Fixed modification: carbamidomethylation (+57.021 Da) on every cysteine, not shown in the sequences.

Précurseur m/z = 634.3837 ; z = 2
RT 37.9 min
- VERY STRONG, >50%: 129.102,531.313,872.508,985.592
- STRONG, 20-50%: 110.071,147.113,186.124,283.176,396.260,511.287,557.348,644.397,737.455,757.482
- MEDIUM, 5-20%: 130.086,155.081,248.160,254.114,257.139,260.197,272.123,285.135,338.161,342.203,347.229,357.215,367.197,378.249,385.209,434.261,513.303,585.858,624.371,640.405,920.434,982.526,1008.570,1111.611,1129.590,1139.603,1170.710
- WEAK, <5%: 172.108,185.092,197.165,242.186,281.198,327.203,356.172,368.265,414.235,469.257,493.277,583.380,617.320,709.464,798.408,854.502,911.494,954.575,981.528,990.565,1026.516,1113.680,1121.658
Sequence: PGKLDLLPSSLK
How sure: confident
Molecular formula: C58H102N14O17
Bond coverage: 11 of 11
Measured neutral mass: 1266.753 Da
Stretches of unproven order: none
Fragment assignments: y1-H2O = 129.102; y1-NH3 = 130.086; y1 = 147.113; b2 = 155.081; internal PS = 185.092; internal GK = 186.124; y2-H2O = 242.186; internal PSS-H2O = 254.114; y2 = 260.197; internal PSS = 272.123; b3 = 283.176; internal LDL = 342.203; y3 = 347.229; internal KLD = 357.215; a4 = 368.265; b4-H2O = 378.249; internal LPSS = 385.209; b4 = 396.260; internal GKLD = 414.235; y4 = 434.261; b5-H2O = 493.277; b5 = 511.287; y5-H2O = 513.303; y5 = 531.313; y10²⁺ = 557.348; y11²⁺ = 585.858; b6 = 624.371; y6 = 644.397; a7 = 709.464; b7 = 737.455; y7 = 757.482; y8-H2O = 854.502; y8 = 872.508; y9 = 985.592; b10-H2O = 990.565; b10 = 1008.570; y10 = 1113.680; b11 = 1121.658; y11 = 1170.710

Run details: Ions fragmented via HCD. Origin: chemical peptide synthesis.